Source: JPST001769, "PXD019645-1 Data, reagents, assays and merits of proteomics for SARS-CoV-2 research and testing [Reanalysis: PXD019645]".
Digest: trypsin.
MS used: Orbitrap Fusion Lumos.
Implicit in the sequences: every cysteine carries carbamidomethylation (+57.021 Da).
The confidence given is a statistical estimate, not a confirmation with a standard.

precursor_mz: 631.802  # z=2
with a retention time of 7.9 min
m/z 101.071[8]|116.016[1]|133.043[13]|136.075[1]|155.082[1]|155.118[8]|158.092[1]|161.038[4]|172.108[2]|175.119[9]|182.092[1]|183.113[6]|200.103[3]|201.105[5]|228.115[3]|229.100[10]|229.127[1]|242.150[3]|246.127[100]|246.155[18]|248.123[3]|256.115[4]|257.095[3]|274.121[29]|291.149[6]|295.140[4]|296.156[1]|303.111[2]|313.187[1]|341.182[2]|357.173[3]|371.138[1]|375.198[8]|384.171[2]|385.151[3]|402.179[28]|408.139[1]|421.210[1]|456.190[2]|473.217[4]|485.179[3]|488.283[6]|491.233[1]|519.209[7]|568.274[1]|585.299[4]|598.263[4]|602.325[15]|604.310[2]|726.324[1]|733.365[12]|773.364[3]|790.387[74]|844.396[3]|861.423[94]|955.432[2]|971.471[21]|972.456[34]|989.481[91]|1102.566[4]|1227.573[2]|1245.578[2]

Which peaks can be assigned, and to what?
175.119 -> y1 +R; 246.155 -> y2 +A; 375.198 -> y3 +E; 488.283 -> y4 +L; 602.325 -> y5 +N; 733.365 -> y6 +M; 790.387 -> y7 +G; 861.423 -> y8 +A; 989.481 -> y9 +Q; 1102.566 -> y10 +L; 274.121 -> b2 +CL; 402.179 -> b3 +Q; 473.217 -> b4 +A; 158.092 -> y1-NH3; 229.127 -> y2-NH3; 585.299 -> y5-NH3; 773.364 -> y7-NH3; 844.396 -> y8-NH3; 971.471 -> y9-H2O; 972.456 -> y9-NH3; 384.171 -> b3-H2O; 385.151 -> b3-NH3; 456.190 -> b4-NH3; 133.043 -> a1; 246.127 -> a2; 172.108 -> internal QA-CO; 200.103 -> internal QA; 242.150 -> internal LQ; 303.111 -> internal GMN; 313.187 -> internal LQA; 357.173 -> internal NLE; 101.071 -> immonium Q

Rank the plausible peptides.
CLQAGMNLEAR
Assignment confidence: 99%
Alternative assignments: none close

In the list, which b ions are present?
b2, b3 and b4.

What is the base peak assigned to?
The peak at m/z 246.127 is assigned to a2, which represents the first 2 residues (CL), charge 1+, minus CO.

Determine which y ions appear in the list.
y1, y2, y3, y4, y5, y6, y7, y8, y9 and y10.

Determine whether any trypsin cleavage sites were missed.
No missed cleavages.